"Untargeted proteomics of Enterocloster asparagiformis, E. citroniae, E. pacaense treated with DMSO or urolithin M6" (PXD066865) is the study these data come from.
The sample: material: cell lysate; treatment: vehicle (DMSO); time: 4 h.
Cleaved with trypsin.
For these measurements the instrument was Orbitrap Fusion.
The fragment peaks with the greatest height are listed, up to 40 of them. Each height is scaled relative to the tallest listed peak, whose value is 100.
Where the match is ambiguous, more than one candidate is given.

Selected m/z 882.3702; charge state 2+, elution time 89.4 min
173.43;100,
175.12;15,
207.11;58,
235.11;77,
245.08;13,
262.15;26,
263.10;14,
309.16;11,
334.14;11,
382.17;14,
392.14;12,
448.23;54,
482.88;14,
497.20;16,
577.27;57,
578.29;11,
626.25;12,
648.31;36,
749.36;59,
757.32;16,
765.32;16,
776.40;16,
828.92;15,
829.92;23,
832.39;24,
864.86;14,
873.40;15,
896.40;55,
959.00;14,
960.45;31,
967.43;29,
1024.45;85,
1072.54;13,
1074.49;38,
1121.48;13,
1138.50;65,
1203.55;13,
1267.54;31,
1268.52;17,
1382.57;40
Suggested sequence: YAFDENGAM(+15.99)TAEWSR (near certain)
Mods: oxidation on M9 | Monoisotopic mass: 1762.7257 Da | Source protein: Argininosuccinate lyase (GPL26_29645, A0AA41FMU1) | Location: 208-222 | Organism: Enterocloster citroniae
Interpreted peaks: 175.12 (y1), 262.15 (y2), 448.23 (y3), 577.27 (y4), 648.31 (y5), 749.36 (y6), 896.40 (y7), 967.43 (y8), 1024.45 (y9), 1138.50 (y10), 1267.54 (y11), 1382.57 (y12), 765.32 (y13^2+), 235.11 (b2), 382.17 (b3), 497.20 (b4), 626.25 (b5), 832.39 (y7-64), 960.45 (y9-64), 1074.49 (y10-64), 207.11 (a2), 245.08 (int DE), 263.10 (int FD), 334.14 (int AFD), 392.14 (int FDE)